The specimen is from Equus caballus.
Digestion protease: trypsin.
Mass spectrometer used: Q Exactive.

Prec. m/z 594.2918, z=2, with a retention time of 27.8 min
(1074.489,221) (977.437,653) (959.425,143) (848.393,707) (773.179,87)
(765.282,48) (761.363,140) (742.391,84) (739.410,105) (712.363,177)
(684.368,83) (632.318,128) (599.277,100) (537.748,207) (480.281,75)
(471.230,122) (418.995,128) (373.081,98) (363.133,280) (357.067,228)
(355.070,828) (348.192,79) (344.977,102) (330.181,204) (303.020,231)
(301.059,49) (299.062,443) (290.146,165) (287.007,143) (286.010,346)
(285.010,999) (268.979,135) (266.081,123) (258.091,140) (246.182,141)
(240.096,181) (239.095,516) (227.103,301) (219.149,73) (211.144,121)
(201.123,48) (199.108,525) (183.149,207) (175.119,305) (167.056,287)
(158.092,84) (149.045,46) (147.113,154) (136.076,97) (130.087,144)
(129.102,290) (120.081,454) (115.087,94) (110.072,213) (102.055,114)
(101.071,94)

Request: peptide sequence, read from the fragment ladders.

The precursor sits at m/z 594.2918 with charge 2+, so the neutral mass is 1186.569 Da.

The y ions, taken from the C-terminus, build up from water plus a proton (19.018):
y2 266.081: +247.063 = a gap that could be C(+57.02) + S
y3 363.133: +97.052 = P
y5 632.318: +269.185 = a gap that could be L/I + R
y6 761.363: +129.045 = E
y7 848.393: +87.030 = S
y8 977.437: +129.044 = E
y9 1074.489: +97.052 = P
The whole peptide (MH+) lies 113.09 above the last y ion, matching L/I

We read the b series from the N-terminus, starting from a proton (1.007):
b2 211.144: +210.137 = a gap that could be L/I + P
b? 712.363: +501.219 = a gap (residues unknown)

From b 712.363, y 632.318 and the neutral mass: 156.10 = R
From b 712.363, y 363.133 and the neutral mass: 113.09 = L/I

That gives LPESERLP[247.063]; these steps do not settle the rest. I and L are not distinguished.

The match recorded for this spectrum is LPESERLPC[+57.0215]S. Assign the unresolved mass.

- C[+57.0215]S: calculated 247.063, observed 247.063
Its calculated mass is 1186.565 Da, and the precursor gives 1186.569.

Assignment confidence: near certain
Marked peaks:
266.081 → y_2
363.133 → y_3
632.318 → y_5
761.363 → y_6
848.393 → y_7
977.437 → y_8
1074.489 → y_9
537.748 → y_9 2+
211.144 → b_2
712.363 → b_6
959.425 → y_8-H2O
183.149 → a_2
684.368 → a_6
599.277 → internal-PESER
102.055 → imm. E